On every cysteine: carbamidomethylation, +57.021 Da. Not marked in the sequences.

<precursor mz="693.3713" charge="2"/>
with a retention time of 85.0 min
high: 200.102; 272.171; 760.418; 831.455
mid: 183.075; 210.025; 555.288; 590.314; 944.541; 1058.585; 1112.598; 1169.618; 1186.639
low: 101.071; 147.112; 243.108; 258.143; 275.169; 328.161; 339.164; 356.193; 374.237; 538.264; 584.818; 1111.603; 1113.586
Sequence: AQQNLAAVSEVQK (prob. 0.80); AQQNLAGISEVQK (prob. 0.10)
Different peptides fit this precursor.
Observed mass: 1384.728 Da
Peak identities (first sequence): 101.071 = immonium Q, 147.112 = y_1, 183.075 = b_2-NH3, 200.102 = b_2, 243.108 = int QN, 258.143 = y_2-NH3, 275.169 = y_2, 328.161 = b_3, 356.193 = int QNL, 374.237 = y_3, 538.264 = b_5-NH3, 555.288 = b_5, 584.818 = y_11-H2O^2+, 590.314 = y_5, 760.418 = y_7, 831.455 = y_8, 944.541 = y_9, 1058.585 = y_10, 1169.618 = y_11-NH3, 1186.639 = y_11

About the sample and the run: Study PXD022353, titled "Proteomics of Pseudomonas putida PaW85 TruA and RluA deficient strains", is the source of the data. The material is from Pseudomonas putida KT2440. The sample: strain: PaW85 (KT2440 isogenic); material: whole cells; genotype: truA deletion; medium: M9 glucose + casamino acids; time: mid-log phase. The digesting enzyme was trypsin. Analysis was carried out on LTQ Orbitrap XL.